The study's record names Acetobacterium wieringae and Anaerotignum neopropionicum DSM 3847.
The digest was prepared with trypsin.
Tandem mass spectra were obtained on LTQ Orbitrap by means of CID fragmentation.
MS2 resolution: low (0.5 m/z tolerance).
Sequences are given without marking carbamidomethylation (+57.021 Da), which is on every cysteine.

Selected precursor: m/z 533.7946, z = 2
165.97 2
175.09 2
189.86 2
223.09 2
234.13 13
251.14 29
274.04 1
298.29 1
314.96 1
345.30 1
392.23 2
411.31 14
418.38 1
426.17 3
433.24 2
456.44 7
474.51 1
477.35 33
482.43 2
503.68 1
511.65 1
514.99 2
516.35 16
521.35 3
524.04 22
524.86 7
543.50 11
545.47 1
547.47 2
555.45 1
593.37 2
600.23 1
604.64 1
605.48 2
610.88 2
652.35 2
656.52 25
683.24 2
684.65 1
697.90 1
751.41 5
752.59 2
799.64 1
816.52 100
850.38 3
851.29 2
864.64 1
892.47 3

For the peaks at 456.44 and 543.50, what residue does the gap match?
The residue matching the gap of 87.06 is serine (S), residue mass 87.03.

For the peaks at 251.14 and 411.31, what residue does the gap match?
The two peaks differ by 160.17; this matches cysteine (C) with carbamidomethylation, residue mass 160.03.

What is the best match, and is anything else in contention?
IHCISPAIR
How sure: very strong

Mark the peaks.
816.52 = y(7), 477.35 = y(8)++, 251.14 = b(2), 656.52 = y(6), 411.31 = b(3), 234.13 = b(2)-NH3, 543.50 = y(5), 456.44 = y(4), 751.41 = a(7), 892.47 = b(8), 223.09 = a(2)

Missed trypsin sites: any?
There are none.